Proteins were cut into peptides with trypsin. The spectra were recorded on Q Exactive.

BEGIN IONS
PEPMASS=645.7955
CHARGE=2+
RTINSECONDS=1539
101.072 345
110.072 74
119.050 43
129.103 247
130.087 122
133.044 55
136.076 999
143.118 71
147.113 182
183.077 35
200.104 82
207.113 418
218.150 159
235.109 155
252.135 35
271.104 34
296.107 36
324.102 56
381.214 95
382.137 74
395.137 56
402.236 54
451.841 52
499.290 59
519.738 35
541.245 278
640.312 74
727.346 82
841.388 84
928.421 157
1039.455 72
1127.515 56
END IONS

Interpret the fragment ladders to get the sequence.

The precursor at m/z 645.7955 with charge 2+ has a neutral mass of 1289.576 Da.

Starting from water plus a proton (19.018), the y series reads from the C-terminus:
y1 147.113: +128.095 = K
y2 218.150: +71.037 = A
y3 381.214: +163.064 = Y
y4 541.245: +160.031 = C(+57.02)
y5 640.312: +99.067 = V
y6 727.346: +87.034 = S
y7 841.388: +114.042 = N
y8 928.421: +87.033 = S
y10 1127.515: +199.094 = a gap, perhaps A + Q
Delta (MH+ - last y): 163.07 = Y

These steps get as far as Y[199.094 Da]SNSVC[Carbamidomethyl]YAK, leaving the gaps open.

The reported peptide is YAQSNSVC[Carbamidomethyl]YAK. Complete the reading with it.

- AQ: calculated 199.096, observed 199.094
The peptide's calculated mass is 1289.571 Da.

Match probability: 99%
Peak assignments: 101.072 [immonium Q], 129.103 [y1-H2O], 130.087 [y1-NH3], 133.044 [immonium C(cam)], 136.076 [immonium Y], 147.113 [y1], 200.104 [internal AQ], 207.113 [a2], 218.150 [y2], 235.109 [b2], 296.107 [internal C[Carbamidomethyl]Y-CO], 324.102 [internal C[Carbamidomethyl]Y], 381.214 [y3], 395.137 [internal C[Carbamidomethyl]YA], 519.738 [y9-H2O²⁺], 541.245 [y4], 640.312 [y5], 727.346 [y6], 841.388 [y7], 928.421 [y8], 1039.455 [y9-NH3], 1127.515 [y10]